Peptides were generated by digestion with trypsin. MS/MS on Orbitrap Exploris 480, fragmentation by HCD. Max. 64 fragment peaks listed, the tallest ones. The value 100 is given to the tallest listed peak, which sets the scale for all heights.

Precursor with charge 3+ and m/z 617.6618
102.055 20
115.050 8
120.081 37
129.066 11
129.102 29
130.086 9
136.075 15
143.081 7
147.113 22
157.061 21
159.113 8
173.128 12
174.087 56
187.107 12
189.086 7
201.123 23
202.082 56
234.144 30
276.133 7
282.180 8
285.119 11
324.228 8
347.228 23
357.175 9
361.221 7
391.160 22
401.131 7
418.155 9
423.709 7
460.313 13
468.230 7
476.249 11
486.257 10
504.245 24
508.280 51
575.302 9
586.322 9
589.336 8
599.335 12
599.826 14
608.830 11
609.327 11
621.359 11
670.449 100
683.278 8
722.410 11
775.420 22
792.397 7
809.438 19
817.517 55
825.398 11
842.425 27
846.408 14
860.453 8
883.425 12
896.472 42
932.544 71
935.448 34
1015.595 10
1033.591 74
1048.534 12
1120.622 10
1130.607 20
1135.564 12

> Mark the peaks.
102.055 imm(E) | 129.102 y(1)-H2O | 130.086 y(1)-NH3 | 136.075 imm(Y) | 147.113 y(1) | 486.257 b(4) | 508.280 y(4) | 599.335 b(5) | 621.359 y(5) | 722.410 y(6) | 809.438 y(7) | 825.398 b(7)-NH3 | 842.425 b(7) | 896.472 y(8)

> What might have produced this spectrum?
DKEILNELSSTLPYTK (almost certain)
Probably co-isolated: NSTDFPLLLSK (2+, m/z 617.84): 202.082 b(2) | 234.144 y(2) | 347.228 y(3) | 418.155 b(4) | 460.313 y(4) | 670.449 y(6) | 817.517 y(7) | 932.544 y(8) | 1033.591 y(9) | 1120.622 y(10)